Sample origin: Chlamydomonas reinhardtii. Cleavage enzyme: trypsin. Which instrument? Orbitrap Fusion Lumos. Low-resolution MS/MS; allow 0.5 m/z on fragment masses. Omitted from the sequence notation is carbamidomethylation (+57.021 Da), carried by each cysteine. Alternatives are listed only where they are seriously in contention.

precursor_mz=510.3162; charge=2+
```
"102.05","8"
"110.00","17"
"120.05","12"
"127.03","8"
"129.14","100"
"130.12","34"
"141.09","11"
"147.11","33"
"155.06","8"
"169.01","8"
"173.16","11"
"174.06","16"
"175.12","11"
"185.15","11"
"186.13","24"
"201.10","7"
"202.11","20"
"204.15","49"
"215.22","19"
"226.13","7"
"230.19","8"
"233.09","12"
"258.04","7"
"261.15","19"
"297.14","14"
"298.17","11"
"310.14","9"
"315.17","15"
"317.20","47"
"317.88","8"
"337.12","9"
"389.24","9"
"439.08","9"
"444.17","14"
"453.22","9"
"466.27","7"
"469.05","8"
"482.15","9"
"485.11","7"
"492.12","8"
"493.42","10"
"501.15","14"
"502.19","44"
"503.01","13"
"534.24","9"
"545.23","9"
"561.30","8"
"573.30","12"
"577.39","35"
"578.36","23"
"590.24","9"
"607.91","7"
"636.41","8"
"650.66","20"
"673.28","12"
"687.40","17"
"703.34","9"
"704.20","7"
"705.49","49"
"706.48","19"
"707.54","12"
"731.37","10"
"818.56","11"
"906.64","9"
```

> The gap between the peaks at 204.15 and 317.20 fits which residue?
The spacing of 113.05 matches leucine or isoleucine (L/I), whose residue mass is 113.08.

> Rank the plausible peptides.
NSIKFILGK
Probability correct: 99%

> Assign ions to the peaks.
y1 +K (147.11); y2 +G (204.15); y3 +L (317.20); y5 +FI (577.39); y6 +K (705.49); y7 +I (818.56); b2 +NS (202.11); b3 +I (315.17); b5 +KF (590.24); b6 +I (703.34); y1-H2O (129.14); y2-H2O (186.13); b2-NH3 (185.15); b3-H2O (297.14); b5-NH3 (573.30); a2 (174.06); p-NH3 2+ (502.19); Imm-F (120.05); y6 M+1 (706.48)